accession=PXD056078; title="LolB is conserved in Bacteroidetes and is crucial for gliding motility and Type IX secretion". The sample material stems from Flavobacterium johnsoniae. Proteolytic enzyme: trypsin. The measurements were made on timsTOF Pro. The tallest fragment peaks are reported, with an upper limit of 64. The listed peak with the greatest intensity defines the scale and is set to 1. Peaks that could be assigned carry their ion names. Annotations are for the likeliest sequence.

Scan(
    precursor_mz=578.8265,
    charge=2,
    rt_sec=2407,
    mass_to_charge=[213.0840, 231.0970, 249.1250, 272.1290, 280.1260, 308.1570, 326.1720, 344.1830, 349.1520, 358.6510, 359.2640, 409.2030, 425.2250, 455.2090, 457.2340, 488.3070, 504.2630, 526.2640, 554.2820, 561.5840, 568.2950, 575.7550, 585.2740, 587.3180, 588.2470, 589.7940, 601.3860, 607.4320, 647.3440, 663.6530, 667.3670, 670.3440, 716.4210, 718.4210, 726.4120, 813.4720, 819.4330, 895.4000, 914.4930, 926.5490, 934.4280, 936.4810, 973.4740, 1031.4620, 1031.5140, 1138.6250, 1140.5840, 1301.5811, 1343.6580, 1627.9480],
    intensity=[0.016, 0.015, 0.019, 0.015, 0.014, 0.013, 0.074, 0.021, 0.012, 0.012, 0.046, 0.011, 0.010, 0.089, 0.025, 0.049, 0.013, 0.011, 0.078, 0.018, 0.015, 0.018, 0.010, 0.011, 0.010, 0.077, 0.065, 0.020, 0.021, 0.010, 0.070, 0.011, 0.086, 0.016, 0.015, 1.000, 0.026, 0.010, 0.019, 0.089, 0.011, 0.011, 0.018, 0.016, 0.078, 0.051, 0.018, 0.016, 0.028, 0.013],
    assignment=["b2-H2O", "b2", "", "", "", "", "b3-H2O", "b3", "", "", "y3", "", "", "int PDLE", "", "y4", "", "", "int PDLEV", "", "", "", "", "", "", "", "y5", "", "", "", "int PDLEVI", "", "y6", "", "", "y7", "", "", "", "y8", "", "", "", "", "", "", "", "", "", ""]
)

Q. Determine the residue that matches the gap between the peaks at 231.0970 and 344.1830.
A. Gap of 113.0860 observed, consistent with residue mass 113.0841 for leucine or isoleucine (L/I).

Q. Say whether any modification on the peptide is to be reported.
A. No, none to report.

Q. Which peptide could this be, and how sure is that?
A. ETLPDLEVIK, 99%

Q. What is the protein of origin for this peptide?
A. Cof-like hydrolase (SAMN05444388_12112, A0A1M5VXY7), residues 249 to 258; the same sequence is also encoded elsewhere (other genes: 1).

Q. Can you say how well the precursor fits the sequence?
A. The computed m/z is 578.8266; the error is therefore -0.2 ppm.